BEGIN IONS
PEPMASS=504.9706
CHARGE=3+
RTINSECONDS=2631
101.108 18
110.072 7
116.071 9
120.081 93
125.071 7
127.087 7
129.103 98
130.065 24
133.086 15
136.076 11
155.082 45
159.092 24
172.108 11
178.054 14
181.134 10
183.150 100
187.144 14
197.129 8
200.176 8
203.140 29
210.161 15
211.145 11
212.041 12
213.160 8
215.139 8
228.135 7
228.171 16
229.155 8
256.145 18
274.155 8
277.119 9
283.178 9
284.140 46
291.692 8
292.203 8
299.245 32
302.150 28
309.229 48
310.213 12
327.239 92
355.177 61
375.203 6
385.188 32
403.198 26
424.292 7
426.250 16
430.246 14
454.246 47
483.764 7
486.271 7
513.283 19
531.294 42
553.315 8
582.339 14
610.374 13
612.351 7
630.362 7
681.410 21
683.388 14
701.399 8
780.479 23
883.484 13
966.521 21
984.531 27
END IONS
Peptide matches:
1) KVVPWAVKPGFTIA - firm, 99%
Modifications: none; Monoisotopic mass: 1511.8864 Da; Backbone bonds with an ion: 7 of 13; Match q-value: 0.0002
Fragment ions:
120.081 → imm. F
327.239 → b3+
355.177 → int. PWA
309.229 → b3-H2O+
454.246 → int. VPWA
299.245 → a3+
203.140 → y2+
302.150 → int. PGF
403.198 → int. PGFT
159.092 → imm. W
780.479 → b7+
681.410 → b6+
101.108 → a1+
228.171 → b2+
210.161 → b2-H2O+
582.339 → int. PWAVK
430.246 → int. KPGF
610.374 → b5+
310.213 → b3-NH3+
211.145 → b2-NH3+
283.178 → int. KPG
200.176 → a2+
424.292 → b4+

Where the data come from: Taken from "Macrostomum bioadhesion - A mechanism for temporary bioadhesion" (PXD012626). The sample was taken from Macrostomum lignano. Recorded for this sample: strain: DV1; material: tail tissue; extract: deglycosylated. Cleaved with Lys-N. Peptides were fragmented with HCD and the spectra were recorded on Q Exactive.